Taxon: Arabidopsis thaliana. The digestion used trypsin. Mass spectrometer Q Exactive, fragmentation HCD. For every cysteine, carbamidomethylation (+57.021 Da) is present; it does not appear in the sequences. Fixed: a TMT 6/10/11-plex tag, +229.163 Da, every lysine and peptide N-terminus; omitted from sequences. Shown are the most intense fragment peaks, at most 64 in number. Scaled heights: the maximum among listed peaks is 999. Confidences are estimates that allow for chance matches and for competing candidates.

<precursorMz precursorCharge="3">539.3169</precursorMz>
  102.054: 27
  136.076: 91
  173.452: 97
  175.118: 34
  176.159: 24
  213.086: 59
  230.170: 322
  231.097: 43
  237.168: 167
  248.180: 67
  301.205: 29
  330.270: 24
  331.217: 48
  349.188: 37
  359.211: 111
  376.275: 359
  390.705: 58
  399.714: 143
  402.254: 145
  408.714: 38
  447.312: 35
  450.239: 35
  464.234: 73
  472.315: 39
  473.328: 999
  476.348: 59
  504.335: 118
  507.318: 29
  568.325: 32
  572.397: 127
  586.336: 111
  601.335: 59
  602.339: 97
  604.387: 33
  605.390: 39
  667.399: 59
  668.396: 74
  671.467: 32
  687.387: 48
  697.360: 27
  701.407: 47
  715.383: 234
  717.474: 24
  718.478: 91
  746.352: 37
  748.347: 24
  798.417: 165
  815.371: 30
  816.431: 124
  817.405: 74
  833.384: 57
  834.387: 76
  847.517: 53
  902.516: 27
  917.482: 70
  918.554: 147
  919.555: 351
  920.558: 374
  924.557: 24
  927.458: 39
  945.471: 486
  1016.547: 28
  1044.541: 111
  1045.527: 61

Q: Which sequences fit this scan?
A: ATPSETEVVPK
How sure: 99%

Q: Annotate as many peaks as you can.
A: y1 376.275; y2 473.328; y2(2+) 237.168; y3 572.397; y4 671.467; b1 301.205; b2 402.254; b4 586.336; b5 715.383; b6 816.431; b7 945.471; b8 1044.541; b4-18 568.325; b6-18 798.417; b7-18 927.458; a5 687.387; a7 917.482; a8 1016.547; internal ET-18 213.086; internal ET 231.097; imm E 102.054; cleaved tag 230.170

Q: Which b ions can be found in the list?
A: b1, b2, b4, b5, b6, b7 and b8.